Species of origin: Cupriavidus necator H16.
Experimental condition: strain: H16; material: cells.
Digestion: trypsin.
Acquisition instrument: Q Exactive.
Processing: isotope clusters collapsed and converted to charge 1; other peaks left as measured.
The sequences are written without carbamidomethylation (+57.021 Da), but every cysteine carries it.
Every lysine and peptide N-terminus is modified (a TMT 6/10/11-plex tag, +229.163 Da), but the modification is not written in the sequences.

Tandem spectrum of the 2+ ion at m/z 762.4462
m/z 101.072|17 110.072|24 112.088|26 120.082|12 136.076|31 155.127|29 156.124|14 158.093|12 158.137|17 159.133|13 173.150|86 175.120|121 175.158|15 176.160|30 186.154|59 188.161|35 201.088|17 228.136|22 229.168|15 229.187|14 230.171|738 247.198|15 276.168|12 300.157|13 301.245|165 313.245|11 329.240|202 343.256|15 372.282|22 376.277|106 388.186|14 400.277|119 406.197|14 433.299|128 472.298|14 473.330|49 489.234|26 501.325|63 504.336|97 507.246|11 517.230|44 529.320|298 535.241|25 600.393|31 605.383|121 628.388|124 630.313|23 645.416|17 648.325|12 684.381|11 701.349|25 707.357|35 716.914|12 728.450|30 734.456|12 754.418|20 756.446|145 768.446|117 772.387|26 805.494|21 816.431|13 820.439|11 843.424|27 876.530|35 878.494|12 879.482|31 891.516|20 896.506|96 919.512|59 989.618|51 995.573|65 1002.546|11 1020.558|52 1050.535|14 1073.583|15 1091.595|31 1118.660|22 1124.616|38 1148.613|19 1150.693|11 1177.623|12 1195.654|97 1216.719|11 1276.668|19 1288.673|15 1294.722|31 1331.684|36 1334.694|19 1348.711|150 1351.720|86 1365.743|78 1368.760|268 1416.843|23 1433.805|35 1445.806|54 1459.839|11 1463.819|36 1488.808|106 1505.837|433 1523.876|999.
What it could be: {"VAEVQYTAGK": "99%"}
Modified residues: only the fixed ones; Theoretical neutral mass: 1522.8761 Da; Precursor error: +1.2 ppm; Matched intensity: 46%; Bonds covered: 9 of 9; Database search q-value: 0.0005; From protein: Phasin (PHA-granule associated protein) (phaP4, Q0JZM1); Location: 101-110; Observed mass: 1522.878 Da; Order taken from the database: none
Ions assigned: 230.171 (tag ion); 529.320 (b(3)); 329.240 (b(1)); 301.245 (a(1)); 756.446 (b(5)); 433.299 (y(2)); 628.388 (b(4)); 605.383 (y(4)); 400.277 (b(2)); 768.446 (y(5)); 376.277 (y(1)); 504.336 (y(3)); 1195.654 (y(9)); 896.506 (y(6)); 995.573 (y(7)); 501.325 (a(3)); 919.512 (b(6)); 1020.558 (b(7)); 1124.616 (y(8)); 879.482 (y(6)-NH3); 136.076 (immonium Y); 600.393 (a(4)); 1091.595 (b(8)); 728.450 (a(5)); 372.282 (a(2)); 891.516 (a(6)); 1148.613 (b(9)); 101.072 (immonium Q); 1073.583 (b(8)-H2O); 300.157 (AEV internal); 878.494 (y(6)-H2O); 1002.546 (b(7)-H2O)